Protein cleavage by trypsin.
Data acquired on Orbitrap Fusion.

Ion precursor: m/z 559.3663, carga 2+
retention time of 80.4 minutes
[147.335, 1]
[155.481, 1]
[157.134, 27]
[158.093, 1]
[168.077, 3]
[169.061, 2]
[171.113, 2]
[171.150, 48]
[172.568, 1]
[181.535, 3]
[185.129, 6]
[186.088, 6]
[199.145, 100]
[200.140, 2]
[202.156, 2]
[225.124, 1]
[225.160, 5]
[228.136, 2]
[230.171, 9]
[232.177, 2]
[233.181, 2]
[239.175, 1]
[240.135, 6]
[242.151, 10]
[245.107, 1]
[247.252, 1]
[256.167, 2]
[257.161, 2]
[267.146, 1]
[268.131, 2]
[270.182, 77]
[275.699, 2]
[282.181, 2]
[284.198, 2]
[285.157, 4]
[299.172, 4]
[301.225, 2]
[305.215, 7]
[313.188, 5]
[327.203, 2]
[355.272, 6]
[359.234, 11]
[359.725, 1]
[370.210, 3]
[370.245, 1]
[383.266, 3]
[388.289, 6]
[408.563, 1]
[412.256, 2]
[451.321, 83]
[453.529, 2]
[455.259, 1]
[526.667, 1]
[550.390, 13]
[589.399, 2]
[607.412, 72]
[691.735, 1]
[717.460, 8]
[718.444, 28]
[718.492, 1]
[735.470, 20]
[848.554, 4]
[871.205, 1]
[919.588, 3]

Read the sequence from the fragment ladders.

Precursor m/z 559.3663, charge 2+, neutral mass 1116.718 Da.

Stepping through the y ions from the C-terminus, beginning from water plus a proton (19.018):
y1 451.321: +432.303 = K(+304.21)
y2 550.390: +99.069 = V
y3 607.412: +57.022 = G
y4 735.470: +128.058 = Q
y5 848.554: +113.084 = L/I
y6 919.588: +71.034 = A
Final y -> MH+: 198.14 = possibly V + V

b series, read from the N-terminus, beginning at a proton (1.007):
b2 199.145: +198.138 = possibly V + V
b3 270.182: +71.037 = A
b4 383.266: +113.084 = L/I

From these steps alone: [198.138]ALQGVK(tmtpro). Read L as L or I.

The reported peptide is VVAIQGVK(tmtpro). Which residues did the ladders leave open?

198.138: VV, 198.137 by calculation
Its calculated mass is 1116.719 Da, and the precursor gives 1116.718.

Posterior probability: 99%
What each peak is:
157.134 → int(AI-CO)
158.093 → int(QG-CO)
171.113 → int(VA)
171.150 → a2
185.129 → int(AI)
186.088 → int(QG)
199.145 → b2
242.151 → int(IQ)
270.182 → b3
284.198 → int(VAI)
285.157 → int(QGV)
299.172 → int(IQG)
305.215 → cleaved tag
313.188 → int(AIQ)
355.272 → a4
359.725 → y4-NH3²⁺
370.210 → int(AIQG)
383.266 → b4
412.256 → int(VAIQ)
451.321 → y1
550.390 → y2
589.399 → y3-H2O
607.412 → y3
717.460 → y4-H2O
718.444 → y4-NH3
735.470 → y4
848.554 → y5
919.588 → y6